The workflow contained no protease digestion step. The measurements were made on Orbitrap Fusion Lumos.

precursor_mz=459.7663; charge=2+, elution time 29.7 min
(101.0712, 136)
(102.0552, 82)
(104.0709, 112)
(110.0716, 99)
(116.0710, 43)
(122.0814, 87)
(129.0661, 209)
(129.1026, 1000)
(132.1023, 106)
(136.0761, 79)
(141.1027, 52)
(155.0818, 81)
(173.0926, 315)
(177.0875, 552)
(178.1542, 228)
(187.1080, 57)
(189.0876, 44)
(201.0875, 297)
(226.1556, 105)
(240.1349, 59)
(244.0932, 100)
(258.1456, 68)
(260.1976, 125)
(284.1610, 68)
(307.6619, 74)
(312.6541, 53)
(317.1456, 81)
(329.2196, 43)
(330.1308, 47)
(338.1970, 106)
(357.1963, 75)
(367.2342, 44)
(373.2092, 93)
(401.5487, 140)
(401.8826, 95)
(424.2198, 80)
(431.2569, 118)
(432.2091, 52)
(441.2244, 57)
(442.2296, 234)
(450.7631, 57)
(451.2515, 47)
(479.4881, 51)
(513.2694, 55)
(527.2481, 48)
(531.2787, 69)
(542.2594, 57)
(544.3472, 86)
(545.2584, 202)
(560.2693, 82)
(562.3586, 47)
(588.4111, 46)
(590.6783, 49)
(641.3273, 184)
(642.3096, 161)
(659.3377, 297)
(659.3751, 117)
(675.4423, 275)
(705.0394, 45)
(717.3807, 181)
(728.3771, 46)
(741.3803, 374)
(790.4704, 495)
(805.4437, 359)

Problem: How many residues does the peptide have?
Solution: A total of 9 residues.

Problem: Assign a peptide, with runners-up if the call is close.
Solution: GADSKTVKL - 0.99

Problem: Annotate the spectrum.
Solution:
a2+	101.0712
b2+	129.0661
y1+	132.1023
b3+	244.0932
y2+	260.1976
y6-H2O++	329.2196
y8++	431.2569
int(DSKT)	432.2091
parent-H2O++	450.7631
parent-NH3++	451.2515
b6-H2O+	542.2594
b6+	560.2693
y5+	588.4111
b7-H2O+	641.3273
b7-NH3+	642.3096
b7+	659.3377
y6+	675.4423
y7+	790.4704

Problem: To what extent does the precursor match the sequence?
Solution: Compared with the calculated m/z (459.7664), the error amounts to -0.2 ppm.

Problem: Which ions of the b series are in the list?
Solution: b2, b3, b6 and b7.

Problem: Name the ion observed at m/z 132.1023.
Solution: Identity of m/z 132.1023: y1+ - the last residue (L), charge 1+.